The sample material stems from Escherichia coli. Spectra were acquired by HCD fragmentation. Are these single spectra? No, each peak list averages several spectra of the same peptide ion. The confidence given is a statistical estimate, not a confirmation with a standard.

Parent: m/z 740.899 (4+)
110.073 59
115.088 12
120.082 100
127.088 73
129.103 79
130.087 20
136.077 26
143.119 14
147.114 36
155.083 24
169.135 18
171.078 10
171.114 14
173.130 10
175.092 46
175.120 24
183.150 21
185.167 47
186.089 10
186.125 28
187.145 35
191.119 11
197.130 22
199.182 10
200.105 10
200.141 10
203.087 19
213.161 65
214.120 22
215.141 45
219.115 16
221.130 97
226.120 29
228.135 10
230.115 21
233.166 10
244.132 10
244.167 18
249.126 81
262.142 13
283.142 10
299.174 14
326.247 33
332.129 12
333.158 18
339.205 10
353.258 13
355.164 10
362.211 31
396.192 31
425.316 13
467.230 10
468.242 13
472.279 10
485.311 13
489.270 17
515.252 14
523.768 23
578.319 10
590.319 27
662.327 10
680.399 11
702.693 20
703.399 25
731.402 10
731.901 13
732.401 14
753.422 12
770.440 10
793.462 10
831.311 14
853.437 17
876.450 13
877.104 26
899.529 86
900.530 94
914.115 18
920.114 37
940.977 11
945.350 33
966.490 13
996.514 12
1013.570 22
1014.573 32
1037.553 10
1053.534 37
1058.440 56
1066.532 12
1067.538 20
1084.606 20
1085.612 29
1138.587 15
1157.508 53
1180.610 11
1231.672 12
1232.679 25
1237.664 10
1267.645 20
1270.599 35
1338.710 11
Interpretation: TLFIPGLLPQENAEVTVTEDKKQYAR [90%]
Chemical formula: C133H214N34O42; Taxon: Escherichia coli; Residues whose order the peaks leave open: T1-L2, I4-L8, P9-Q10, N12-V15, E19-D20, K21-A25
Fragment ions:
mz,ion
120.082,F immonium
136.077,Y immonium
175.120,y1
187.145,a2
197.130,b2-18
215.141,b2
362.211,b3
702.693,y18^3
793.462,y6
876.450,y15^2
940.977,y16^2
1037.553,y8
1053.534,y18^2
1138.587,y9
1237.664,y10
1338.710,y11